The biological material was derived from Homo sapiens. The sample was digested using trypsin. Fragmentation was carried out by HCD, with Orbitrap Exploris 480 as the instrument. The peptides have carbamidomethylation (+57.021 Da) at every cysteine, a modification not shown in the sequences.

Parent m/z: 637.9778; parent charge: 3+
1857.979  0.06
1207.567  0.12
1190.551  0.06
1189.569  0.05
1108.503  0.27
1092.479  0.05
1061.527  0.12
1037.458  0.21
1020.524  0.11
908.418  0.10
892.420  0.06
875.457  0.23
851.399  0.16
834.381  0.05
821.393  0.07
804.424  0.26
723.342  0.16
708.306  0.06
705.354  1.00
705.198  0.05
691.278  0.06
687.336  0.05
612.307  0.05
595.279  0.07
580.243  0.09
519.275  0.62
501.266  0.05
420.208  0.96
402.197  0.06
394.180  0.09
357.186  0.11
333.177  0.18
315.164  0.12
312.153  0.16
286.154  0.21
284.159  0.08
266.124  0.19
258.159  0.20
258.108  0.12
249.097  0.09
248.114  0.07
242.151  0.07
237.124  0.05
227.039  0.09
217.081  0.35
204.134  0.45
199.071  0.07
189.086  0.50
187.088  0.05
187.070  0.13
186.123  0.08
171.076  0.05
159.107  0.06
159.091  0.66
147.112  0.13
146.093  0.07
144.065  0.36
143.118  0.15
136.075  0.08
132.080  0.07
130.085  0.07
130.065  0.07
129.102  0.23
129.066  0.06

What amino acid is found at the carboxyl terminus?
Lysine (K)

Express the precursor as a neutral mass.
Take the m/z, subtract 1.00728, multiply what remains by 3, and you get 1910.912 Da.

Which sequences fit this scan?
DTIQHQQGEAVWVSEGK
Confidence: 99%
Alternatives: none found

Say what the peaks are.
y1-H2O 129.102
y1-NH3 130.085
y1 147.112
immonium W 159.091
y2-H2O 186.123
int GE 187.070
a2 189.086
b2-H2O 199.071
y2 204.134
b2 217.081
int IQ 242.151
int GEA 258.108
int VW-CO 258.159
int QH 266.124
int VW 286.154
b3-H2O 312.153
y3-H2O 315.164
y3 333.177
int QHQ 394.180
y4-H2O 402.197
y4 420.208
y5-H2O 501.266
y5 519.275
b5 595.279
y6 705.354
b6 723.342
y7 804.424
b7-NH3 834.381
b7 851.399
y8 875.457
b8 908.418
b9 1037.458
y10 1061.527
b10 1108.503
y11 1189.569
b11-NH3 1190.551
b11 1207.567

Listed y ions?
y1, y2, y3, y4, y5, y6, y7, y8, y10 and y11.

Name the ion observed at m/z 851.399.
mz=851.399; ion=b7; description=the first 7 residues (DTIQHQQ), charge 1+